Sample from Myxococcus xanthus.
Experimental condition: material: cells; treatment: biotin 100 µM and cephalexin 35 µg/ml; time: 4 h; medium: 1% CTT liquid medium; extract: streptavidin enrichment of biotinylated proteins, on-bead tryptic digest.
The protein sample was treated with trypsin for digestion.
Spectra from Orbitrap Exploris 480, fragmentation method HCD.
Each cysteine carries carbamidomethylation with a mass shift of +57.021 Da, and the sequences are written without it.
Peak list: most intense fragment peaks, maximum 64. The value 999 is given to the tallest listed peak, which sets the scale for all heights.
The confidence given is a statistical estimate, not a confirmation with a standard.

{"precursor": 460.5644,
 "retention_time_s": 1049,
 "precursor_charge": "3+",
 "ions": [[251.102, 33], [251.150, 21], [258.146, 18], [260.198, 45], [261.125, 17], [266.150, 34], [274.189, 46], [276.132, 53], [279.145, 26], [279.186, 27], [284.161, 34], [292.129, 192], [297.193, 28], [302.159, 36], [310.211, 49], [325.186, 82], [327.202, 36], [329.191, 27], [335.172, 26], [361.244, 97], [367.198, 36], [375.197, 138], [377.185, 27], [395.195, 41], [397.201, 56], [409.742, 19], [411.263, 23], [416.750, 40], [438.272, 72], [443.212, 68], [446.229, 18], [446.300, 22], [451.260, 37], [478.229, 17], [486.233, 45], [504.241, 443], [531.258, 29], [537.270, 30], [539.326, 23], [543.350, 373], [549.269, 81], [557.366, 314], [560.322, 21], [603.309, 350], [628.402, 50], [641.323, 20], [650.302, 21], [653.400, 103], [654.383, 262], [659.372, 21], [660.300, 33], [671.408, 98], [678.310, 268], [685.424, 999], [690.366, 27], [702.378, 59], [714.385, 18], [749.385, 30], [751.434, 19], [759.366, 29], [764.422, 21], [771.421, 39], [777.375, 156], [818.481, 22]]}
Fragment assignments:
504.241,y4
603.309,y5
678.310,b6
777.375,b7
375.197,y3
549.269,b5
702.378,y6
486.233,y4-H2O
302.159,y5++
660.300,b6-H2O
749.385,a7
759.366,b7-H2O
531.258,b5-H2O
478.229,b4
Putative IDs:
#1 KDFSAEVVEEAR | 0.99
PTMs: none
Molecular formula: C59H94N16O22
Error: -1.1 ppm
Bond coverage: 6 of 11
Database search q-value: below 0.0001
Protein match: exoribonuclease II (HNV28_19430, A0A7Y4MSH0)
Residues: 153-164
Precursor neutral mass: 1378.671 Da
Residues whose order the peaks leave open: K1-S4, E10-R12